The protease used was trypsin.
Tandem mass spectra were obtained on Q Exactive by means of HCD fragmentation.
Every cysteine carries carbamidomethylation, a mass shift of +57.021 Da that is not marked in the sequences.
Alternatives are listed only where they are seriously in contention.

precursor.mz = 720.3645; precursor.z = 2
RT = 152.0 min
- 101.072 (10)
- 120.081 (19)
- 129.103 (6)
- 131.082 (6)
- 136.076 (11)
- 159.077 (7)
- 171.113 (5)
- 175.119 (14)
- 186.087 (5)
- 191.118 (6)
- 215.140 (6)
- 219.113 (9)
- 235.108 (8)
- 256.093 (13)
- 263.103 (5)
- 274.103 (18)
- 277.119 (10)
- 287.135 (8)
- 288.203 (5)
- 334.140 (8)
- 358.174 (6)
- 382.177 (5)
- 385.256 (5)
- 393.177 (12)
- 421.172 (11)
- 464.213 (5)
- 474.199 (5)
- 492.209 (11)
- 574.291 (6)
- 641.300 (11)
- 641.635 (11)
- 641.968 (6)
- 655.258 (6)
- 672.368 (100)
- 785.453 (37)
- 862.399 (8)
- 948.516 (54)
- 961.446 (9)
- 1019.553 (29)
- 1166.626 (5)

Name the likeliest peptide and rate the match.
ASDFAYLPATVER
Chance of being right: 99%

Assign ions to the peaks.
175.119 -> y1, 672.368 -> y6, 785.453 -> y7, 948.516 -> y8, 1019.553 -> y9, 1166.626 -> y10, 159.077 -> b2, 274.103 -> b3, 421.172 -> b4, 492.209 -> b5, 287.135 -> y2-17, 256.093 -> b3-18, 474.199 -> b5-18, 131.082 -> a2, 393.177 -> a4, 464.213 -> a5, 191.118 -> FA-28 internal, 219.113 -> FA internal, 235.108 -> AY internal, 263.103 -> DF internal, 334.140 -> DFA internal, 382.177 -> FAY internal, 120.081 -> immonium F, 136.076 -> immonium Y

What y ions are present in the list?
y1, y6, y7, y8, y9 and y10.

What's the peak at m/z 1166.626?
You are looking at y10 at m/z 1166.626, which corresponds to the last 10 residues (FAYLPATVER), charge 1+.

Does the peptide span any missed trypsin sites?
No site was missed.

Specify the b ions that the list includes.
b2, b3, b4 and b5.